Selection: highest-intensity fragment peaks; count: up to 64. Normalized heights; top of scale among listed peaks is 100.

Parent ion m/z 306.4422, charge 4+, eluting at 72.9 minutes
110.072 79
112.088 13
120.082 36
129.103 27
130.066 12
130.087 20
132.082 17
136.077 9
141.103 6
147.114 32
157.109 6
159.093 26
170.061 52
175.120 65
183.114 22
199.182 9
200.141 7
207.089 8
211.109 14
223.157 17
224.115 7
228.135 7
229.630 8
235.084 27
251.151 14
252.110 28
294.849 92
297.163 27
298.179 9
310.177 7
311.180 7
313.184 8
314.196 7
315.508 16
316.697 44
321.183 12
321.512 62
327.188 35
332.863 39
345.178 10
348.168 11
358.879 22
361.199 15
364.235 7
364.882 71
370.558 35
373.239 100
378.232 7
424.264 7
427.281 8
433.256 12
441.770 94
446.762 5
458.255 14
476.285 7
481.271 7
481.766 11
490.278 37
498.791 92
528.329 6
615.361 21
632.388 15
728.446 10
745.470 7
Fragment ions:
  110.07 Imm-H
  112.09 Imm-R-NH3
  157.11 y1-H2O
  175.12 y1
  199.18 a2
  200.14 int. LN-CO
  223.16 int. HL-CO
  224.12 int. NH-CO
  228.14 int. LN
  251.15 int. HL
  252.11 int. NH
  294.85 y7+++
  314.20 y2-NH3
  316.70 y5++
  332.86 y8+++
  364.24 y6-H2O++
  370.56 y9+++
  373.24 y6++
  427.28 y3-NH3
  433.26 y7-NH3++
  441.77 y7++
  490.28 y8-NH3++
  498.79 y8++
  528.33 y4-NH3
  615.36 y5-NH3
  632.39 y5
  728.45 y6-NH3
  745.47 y6
Plausible peptides:
1. ILNHLSTLRR 99%
Modified residues: none
Molecular formula: C53H95N19O14
Theoretical neutral mass: 1221.7306 Da
Share of listed intensity explained: 56%
From protein: Tripartite motif-containing protein 26 (TRIM26, Q12899)
Species: Homo sapiens
Precursor neutral mass: 1221.740 Da
Residues whose order the peaks leave open: S6-R9

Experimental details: Sampled organism(s): Homo sapiens. The sample: material: cell line; clinical group: cervical cancer; strain: ME180. Proteins were digested with trypsin. Dissociation method: HCD.